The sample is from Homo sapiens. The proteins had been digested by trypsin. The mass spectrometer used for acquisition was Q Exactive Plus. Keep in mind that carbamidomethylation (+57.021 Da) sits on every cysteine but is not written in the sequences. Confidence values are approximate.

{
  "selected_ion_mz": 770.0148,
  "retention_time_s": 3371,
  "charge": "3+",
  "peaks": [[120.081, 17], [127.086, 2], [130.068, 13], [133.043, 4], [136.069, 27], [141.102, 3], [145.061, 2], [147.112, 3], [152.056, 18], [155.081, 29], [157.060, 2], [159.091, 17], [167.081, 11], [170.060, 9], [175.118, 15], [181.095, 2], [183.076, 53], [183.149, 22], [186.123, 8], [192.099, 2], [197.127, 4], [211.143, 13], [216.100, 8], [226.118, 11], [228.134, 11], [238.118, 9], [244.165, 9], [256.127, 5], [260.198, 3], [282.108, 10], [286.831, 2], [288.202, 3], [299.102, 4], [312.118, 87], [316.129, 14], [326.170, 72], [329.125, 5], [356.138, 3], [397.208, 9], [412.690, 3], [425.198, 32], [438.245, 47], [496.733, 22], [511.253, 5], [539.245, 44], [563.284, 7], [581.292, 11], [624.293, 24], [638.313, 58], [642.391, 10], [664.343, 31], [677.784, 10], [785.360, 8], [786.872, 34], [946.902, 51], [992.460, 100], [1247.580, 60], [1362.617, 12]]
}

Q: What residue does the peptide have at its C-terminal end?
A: K = lysine.

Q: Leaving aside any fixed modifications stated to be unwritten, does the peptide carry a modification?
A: Yes, namely acetylation on the N-terminus and phosphorylation on S1.

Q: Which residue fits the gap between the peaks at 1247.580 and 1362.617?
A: The spacing comes out at 115.037. That corresponds to aspartate (D), residue mass 115.027.

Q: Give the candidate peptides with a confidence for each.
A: (ac)-S(ph)AELNVPIDPSAPACPEPGHK (0.99)

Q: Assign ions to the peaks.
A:
147.11 → y1
438.25 → y4
664.34 → y6
412.69 → y7++
992.46 → y9
496.73 → y9++
1247.58 → y12
624.29 → y12++
1362.62 → y13
786.87 → y15++
183.08 → b2-H3PO4
312.12 → b3-H3PO4
425.20 → b4-H3PO4
539.25 → b5-H3PO4
638.31 → b6-H3PO4
127.09 → int PG-CO
155.08 → int PG
183.15 → int PI-CO
197.13 → int VP
211.14 → int PI
228.13 → int LN
238.12 → int PSA-H2O
256.13 → int PSA
326.17 → int PID
329.13 → int PAC
581.29 → int PIDPSA
133.04 → immonium C(cam)